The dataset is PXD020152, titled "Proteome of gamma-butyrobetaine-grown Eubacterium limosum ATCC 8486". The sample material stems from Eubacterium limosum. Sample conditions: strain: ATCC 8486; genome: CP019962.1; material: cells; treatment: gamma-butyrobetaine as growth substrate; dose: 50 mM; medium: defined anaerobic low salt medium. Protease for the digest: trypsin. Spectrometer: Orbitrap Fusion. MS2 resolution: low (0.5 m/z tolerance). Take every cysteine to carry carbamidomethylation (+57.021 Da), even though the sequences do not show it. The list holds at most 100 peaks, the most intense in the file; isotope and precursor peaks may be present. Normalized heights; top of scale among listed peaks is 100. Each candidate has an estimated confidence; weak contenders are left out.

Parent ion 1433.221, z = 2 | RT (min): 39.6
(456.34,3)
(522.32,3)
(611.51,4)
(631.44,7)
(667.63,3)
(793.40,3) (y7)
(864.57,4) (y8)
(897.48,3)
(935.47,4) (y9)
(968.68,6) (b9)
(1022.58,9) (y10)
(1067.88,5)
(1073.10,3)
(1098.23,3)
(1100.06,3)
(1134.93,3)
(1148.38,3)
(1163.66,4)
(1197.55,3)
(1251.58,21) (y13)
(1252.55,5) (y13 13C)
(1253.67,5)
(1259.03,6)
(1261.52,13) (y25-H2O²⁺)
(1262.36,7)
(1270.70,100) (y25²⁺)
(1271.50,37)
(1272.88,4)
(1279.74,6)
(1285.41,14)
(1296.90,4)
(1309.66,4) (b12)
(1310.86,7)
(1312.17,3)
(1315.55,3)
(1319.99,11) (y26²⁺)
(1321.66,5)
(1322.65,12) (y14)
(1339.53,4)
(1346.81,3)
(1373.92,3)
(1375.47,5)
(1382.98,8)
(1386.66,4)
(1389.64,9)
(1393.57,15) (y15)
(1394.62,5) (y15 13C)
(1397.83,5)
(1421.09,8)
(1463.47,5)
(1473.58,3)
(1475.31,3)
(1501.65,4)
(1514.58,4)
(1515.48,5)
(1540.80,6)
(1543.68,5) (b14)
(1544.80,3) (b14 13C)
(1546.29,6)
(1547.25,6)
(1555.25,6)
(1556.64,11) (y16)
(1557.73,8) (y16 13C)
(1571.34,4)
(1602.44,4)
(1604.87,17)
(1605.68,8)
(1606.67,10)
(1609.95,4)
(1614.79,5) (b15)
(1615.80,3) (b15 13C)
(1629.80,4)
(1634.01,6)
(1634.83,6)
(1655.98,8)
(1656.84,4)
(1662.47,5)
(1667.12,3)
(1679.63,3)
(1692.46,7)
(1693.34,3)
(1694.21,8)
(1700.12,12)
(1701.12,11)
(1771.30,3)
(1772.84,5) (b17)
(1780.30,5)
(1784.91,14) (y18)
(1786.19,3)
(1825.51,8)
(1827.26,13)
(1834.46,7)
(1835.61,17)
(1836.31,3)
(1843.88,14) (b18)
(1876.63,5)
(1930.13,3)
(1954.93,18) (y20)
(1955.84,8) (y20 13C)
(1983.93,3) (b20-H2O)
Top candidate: ILVPMIN[Deamidated]EGIEVYAAGTASAADIDTAMK
Confidence: 0.95
PTMs: deamidation on N7
Molecular formula: C125H205N29O43S2
Calculated monoisotopic mass: 2864.4187 Da
Protein match: 3-hydroxybutyryl-CoA dehydrogenase (B2M23_01185, A0AAC9QR95)
Residues: 187-214
Taxon: Eubacterium limosum
Observed mass: 2864.427 Da
Stretches of unproven order: P4-E8, E11-V12, G16-T17, D22-K28